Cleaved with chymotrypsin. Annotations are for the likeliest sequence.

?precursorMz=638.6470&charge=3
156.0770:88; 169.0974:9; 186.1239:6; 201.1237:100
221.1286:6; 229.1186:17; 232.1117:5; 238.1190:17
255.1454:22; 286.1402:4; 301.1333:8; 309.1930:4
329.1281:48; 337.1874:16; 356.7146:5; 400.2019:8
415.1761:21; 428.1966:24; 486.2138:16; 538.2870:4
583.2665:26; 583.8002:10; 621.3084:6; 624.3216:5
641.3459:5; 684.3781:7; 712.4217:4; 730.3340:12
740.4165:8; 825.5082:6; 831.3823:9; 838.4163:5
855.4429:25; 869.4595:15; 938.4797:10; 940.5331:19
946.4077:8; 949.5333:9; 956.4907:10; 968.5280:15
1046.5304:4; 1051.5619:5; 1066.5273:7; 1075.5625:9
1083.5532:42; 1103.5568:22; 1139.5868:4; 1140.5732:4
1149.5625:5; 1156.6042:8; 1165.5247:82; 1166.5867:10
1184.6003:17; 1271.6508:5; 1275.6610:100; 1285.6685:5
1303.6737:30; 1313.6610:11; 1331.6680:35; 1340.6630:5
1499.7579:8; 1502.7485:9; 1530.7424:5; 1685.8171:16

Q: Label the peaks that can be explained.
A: 156.0770 -> y1 +H | 255.1454 -> y2 +V | 415.1761 -> y3 +C(cam) | 486.2138 -> y4 +A | 583.2665 -> y5 +P | 730.3340 -> y6 +F | 831.3823 -> y7 +T | 946.4077 -> y8 +D | 1685.8171 -> y15 | 229.1186 -> b2 +DL | 286.1402 -> b3 +G | 684.3781 -> b6 +NKR | 869.4595 -> b8 +AN | 968.5280 -> b9 +V | 1083.5532 -> b10 +D | 1184.6003 -> b11 +T | 1331.6680 -> b12 +F | 1499.7579 -> b14 +PA | 1066.5273 -> b10-NH3 | 1166.5867 -> b11-H2O | 583.8002 -> b11-H2O²⁺ | 1313.6610 -> b12-H2O | 201.1237 -> a2 | 940.5331 -> a9 | 1156.6042 -> a11 | 1303.6737 -> a12 | 169.0974 -> int. PA | 329.1281 -> int. PAC(cam) | 428.1966 -> int. PAC(cam)V

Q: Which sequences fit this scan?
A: DLGNKRANVDTFPAC(cam)VH
Confidence: 99%
Other contenders: none in contention